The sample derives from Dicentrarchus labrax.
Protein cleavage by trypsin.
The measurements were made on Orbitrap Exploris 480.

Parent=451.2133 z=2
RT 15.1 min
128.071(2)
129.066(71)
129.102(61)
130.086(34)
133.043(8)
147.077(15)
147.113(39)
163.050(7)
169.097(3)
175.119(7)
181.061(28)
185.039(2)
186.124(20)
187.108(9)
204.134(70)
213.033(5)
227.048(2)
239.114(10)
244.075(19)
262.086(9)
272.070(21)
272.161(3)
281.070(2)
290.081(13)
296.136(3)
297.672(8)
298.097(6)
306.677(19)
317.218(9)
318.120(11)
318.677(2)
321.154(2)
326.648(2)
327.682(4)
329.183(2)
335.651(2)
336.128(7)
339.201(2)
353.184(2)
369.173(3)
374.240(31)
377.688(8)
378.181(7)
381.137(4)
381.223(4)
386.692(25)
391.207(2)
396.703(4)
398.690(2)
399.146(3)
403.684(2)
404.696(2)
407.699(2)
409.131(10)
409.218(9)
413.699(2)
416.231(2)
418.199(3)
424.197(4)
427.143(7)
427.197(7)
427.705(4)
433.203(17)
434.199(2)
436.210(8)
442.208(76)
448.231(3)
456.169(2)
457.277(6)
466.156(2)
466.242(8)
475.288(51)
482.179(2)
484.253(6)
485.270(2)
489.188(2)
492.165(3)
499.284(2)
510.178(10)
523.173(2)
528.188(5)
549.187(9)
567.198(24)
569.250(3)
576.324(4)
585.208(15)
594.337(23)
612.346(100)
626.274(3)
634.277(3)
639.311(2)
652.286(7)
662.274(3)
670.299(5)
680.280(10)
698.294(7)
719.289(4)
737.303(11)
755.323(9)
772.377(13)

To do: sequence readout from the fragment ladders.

Taking the precursor at m/z 451.2133 with its charge of 2+, we get a neutral mass of 900.412 Da.

y ions: C-terminus first, starting mass water plus a proton (19.018):
y1 147.113: +128.095 = K
y2 204.134: +57.021 = G
y3 317.218: +113.084 = L/I
y4 374.240: +57.022 = G
y5 475.288: +101.048 = T
y6 612.346: +137.058 = H
y7 772.377: +160.031 = C(+57.02)
Remaining mass between the last y ion and MH+: 129.04 = maybe E

b ladder from the N-terminus, baseline proton = 1.007:
b2 290.081: +289.074 = a gap that could be C(+57.02) + E
b3 427.143: +137.062 = H
b4 528.188: +101.045 = T
b5 585.208: +57.020 = G
b6 698.294: +113.086 = L/I
Subtracting water and the last b ion from MH+: 185.11 = a gap that could be G + K

These singly charged ions give only part of the sequence: [129.04 Da]C[Carbamidomethyl]HTGLGK. L stands for leucine or isoleucine, which have the same mass.

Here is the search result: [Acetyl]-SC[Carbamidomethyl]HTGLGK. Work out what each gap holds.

129.04 Da is [Acetyl]-S, whose residues add up to 129.043.
The whole peptide comes to 900.412 Da, against 900.412 measured.

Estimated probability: 90%
Assignments: {"147.113": "y1 +K", "204.134": "y2 +G", "317.218": "y3 +L", "374.240": "y4 +G", "475.288": "y5 +T", "612.346": "y6 +H", "306.677": "y6^2", "772.377": "y7 +C[Carbamidomethyl]", "386.692": "y7^2", "290.081": "b2 +[Acetyl]-SC[Carbamidomethyl]", "427.143": "b3 +H", "528.188": "b4 +T", "585.208": "b5 +G", "698.294": "b6 +L", "129.102": "y1-H2O", "130.086": "y1-NH3", "186.124": "y2-H2O", "187.108": "y2-NH3", "457.277": "y5-H2O", "594.337": "y6-H2O", "297.672": "y6-H2O^2", "377.688": "y7-H2O^2", "378.181": "y7-NH3^2", "272.070": "b2-H2O", "409.131": "b3-H2O", "510.178": "b4-H2O", "567.198": "b5-H2O", "680.280": "b6-H2O", "737.303": "b7-H2O", "262.086": "a2", "399.146": "a3", "670.299": "a6", "442.208": "precursor-H2O^2", "239.114": "int HT", "272.161": "int TGL", "296.136": "int HTG", "298.097": "int C[Carbamidomethyl]H", "329.183": "int TGLG", "409.218": "int HTGL", "456.169": "int C[Carbamidomethyl]HTG", "133.043": "immonium C(cam)"}